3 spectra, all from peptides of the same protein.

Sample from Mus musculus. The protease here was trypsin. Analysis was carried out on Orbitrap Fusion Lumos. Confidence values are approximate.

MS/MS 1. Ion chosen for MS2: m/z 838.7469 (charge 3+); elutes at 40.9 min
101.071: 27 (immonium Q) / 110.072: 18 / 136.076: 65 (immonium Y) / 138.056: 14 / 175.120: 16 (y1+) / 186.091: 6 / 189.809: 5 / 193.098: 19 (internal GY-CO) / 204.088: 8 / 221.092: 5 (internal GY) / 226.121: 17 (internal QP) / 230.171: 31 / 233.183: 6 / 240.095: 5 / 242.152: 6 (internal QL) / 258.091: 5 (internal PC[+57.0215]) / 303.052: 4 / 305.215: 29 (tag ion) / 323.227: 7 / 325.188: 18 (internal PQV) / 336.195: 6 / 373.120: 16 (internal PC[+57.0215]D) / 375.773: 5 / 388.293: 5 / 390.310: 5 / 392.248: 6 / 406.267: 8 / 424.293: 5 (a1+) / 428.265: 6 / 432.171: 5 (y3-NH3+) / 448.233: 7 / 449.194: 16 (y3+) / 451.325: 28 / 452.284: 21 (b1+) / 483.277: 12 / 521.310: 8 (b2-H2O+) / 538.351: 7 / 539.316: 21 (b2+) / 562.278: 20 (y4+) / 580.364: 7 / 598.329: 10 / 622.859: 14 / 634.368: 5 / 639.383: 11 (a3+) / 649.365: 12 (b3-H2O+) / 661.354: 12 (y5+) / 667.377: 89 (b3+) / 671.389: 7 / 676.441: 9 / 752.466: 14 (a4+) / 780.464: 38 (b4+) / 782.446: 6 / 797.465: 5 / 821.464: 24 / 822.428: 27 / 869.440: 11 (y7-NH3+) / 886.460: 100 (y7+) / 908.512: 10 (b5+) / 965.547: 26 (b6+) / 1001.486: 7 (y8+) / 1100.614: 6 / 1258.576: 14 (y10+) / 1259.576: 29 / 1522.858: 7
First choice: [+304.2071]-FSQLQGYQPC[+57.0215]DPQVIC[+57.0215]NR [near certain, 99%]

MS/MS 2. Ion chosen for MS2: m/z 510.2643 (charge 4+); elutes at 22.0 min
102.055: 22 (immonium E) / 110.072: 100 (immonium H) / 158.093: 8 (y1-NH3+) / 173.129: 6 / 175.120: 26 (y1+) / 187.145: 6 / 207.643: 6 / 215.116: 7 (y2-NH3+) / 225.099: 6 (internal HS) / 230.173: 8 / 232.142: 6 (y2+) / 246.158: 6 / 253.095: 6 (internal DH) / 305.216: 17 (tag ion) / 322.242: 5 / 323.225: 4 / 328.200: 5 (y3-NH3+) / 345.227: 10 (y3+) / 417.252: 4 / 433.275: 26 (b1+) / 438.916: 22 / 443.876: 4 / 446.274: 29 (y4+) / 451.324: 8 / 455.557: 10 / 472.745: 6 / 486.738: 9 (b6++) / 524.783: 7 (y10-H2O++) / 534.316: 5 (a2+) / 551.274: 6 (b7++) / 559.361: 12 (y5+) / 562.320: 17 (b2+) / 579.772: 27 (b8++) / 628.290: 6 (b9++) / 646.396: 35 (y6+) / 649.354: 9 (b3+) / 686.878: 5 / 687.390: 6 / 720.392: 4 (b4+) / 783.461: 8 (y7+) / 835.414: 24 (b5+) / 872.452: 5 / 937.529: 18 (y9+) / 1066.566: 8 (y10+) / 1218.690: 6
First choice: [+304.2071]-QESADHEGPHSLTLGR [near certain, 99%]

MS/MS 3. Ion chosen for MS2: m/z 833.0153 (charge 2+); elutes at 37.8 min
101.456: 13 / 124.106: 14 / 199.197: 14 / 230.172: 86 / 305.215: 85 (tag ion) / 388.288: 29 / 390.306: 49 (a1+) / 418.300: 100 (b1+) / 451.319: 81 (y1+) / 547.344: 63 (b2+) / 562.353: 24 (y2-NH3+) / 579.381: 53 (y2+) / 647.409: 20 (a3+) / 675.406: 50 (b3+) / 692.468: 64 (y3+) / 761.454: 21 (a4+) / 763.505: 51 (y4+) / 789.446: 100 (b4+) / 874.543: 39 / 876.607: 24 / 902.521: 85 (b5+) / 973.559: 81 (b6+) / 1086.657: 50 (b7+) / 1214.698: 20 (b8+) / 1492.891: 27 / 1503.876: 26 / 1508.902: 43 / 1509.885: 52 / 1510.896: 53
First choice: [+304.2071]-LEQNLALQK[+304.2071] [near certain, 99%]

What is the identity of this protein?
Spectrin beta chain (Sptbn4, Q8VIE5).